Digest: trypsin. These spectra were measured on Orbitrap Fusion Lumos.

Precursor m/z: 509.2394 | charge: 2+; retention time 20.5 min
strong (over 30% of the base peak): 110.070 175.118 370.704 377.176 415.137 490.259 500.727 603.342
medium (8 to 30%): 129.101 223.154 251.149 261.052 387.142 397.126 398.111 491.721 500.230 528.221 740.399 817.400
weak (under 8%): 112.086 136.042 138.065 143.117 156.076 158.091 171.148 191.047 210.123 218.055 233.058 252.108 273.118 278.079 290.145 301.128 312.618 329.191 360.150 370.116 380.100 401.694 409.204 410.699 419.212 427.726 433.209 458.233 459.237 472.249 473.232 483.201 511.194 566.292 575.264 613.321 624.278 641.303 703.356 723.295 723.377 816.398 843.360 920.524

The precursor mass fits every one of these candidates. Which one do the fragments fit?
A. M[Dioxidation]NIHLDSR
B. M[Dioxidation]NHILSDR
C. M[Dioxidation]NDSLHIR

Answer: B
b and y ions that find a matching peak: 10 for A, 13 for B and 6 for C.

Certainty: 90%
Fragment assignments: 175.118 y1; 290.145 y2; 377.176 y3; 490.259 y4; 603.342 y5; 740.399 y6; 370.704 y6^2; 427.726 y7^2; 278.079 b2; 415.137 b3; 528.221 b4; 641.303 b5; 843.360 b7; 158.091 y1-NH3; 273.118 y2-NH3; 360.150 y3-NH3; 472.249 y4-H2O; 473.232 y4-NH3; 723.377 y6-NH3; 419.212 y7-NH3^2; 261.052 b2-NH3; 397.126 b3-H2O; 398.111 b3-NH3; 511.194 b4-NH3; 624.278 b5-NH3; 136.042 a1; 387.142 a3; 500.230 p-H2O^2; 500.727 p-NH3^2; 223.154 int HI-CO; 251.149 int HI; 252.108 int NH; 110.070 H immonium; 112.086 R-NH3 immonium